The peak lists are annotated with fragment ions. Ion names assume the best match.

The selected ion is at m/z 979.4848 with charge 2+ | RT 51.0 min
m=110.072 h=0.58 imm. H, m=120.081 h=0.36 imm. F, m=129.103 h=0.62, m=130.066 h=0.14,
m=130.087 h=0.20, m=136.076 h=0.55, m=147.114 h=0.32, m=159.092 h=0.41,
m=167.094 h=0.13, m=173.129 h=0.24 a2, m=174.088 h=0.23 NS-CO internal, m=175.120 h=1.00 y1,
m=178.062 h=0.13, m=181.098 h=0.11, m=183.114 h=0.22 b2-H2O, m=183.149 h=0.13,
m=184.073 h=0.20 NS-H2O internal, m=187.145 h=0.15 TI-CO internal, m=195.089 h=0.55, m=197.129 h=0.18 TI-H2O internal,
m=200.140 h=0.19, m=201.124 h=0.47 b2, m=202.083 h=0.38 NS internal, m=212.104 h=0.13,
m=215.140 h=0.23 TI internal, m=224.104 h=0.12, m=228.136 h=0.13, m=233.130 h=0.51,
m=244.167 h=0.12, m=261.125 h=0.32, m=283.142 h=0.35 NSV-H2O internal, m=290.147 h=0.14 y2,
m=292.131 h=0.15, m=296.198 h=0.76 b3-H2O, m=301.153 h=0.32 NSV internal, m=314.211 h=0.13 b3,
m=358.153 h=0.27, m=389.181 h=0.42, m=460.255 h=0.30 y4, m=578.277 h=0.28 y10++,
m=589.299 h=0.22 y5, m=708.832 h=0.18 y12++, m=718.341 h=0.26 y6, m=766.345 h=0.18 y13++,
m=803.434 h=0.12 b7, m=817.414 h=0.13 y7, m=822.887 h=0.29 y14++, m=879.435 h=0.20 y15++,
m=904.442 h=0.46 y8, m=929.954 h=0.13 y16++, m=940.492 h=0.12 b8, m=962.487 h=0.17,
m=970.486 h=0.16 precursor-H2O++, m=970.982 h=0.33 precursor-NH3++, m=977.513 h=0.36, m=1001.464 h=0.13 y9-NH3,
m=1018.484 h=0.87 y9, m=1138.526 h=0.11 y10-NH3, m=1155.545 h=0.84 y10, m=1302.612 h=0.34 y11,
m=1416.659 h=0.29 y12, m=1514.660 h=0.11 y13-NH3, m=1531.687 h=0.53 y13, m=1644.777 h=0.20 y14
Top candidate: VTIIDNFHNSVEEAVDR - 0.99
Molecular formula: C84H132N24O30
Matched intensity: 67%
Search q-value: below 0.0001
Measured neutral mass: 1956.955 Da

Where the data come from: The protein sample was treated with trypsin for digestion. Frag. method: HCD.